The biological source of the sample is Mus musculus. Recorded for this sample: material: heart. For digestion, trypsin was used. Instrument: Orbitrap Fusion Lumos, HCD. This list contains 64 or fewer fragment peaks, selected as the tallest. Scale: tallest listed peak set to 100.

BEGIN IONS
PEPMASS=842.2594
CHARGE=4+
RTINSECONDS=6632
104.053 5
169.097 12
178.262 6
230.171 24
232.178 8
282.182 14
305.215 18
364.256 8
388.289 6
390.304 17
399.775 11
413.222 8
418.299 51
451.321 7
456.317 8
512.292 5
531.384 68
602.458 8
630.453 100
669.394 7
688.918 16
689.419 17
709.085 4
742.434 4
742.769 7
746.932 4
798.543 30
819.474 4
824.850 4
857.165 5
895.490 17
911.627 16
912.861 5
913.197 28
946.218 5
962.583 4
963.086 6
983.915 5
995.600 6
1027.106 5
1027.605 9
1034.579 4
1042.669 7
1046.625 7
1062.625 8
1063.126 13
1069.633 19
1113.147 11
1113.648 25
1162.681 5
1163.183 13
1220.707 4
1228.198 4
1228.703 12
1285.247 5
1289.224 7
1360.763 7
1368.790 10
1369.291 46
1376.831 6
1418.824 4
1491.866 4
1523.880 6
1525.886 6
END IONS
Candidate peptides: {"[TMTpro]-ILVPALMVTAEK[TMTpro]DIVLRPEMSK[TMTpro]": "99%"}
Modifications: a TMTpro tag on the N-terminus, a TMTpro tag on K12 and a TMTpro tag on K22; Molecular formula: C134[13C]21H268N30[15N]6O40S2; Calculated monoisotopic mass: 3365.0012 Da; Precursor error: +2.2 ppm; Bond coverage: 15 of 21; Protein's organism: Mus musculus; Neutral mass: 3365.008 Da
Peaks accounted for: 451.321 y1+ | 669.394 y3+ | 895.490 y5+ | 1376.831 y9+ | 688.918 y9++ | 1491.866 y10+ | 962.583 y11++ | 1027.106 y12++ | 1062.625 y13++ | 1113.147 y14++ | 742.434 y14+++ | 1162.681 y15++ | 1228.198 y16++ | 1368.790 y19++ | 912.861 y19+++ | 418.299 b1+ | 531.384 b2+ | 630.453 b3+ | 798.543 b5+ | 911.627 b6+ | 1042.669 b7+ | 995.600 b13++ | 390.304 a1+ | 602.458 a3+ | 169.097 int(PA) | 282.182 int(PAL) | 413.222 int(PALM) | 512.292 int(PALMV) | 104.053 immonium M | 305.215 intact tag | 689.419 y9++ isotope | 742.769 y14+++ isotope | 963.086 y11++ isotope | 1027.605 y12++ isotope | 1063.126 y13++ isotope | 1113.648 y14++ isotope | 1163.183 y15++ isotope | 1228.703 y16++ isotope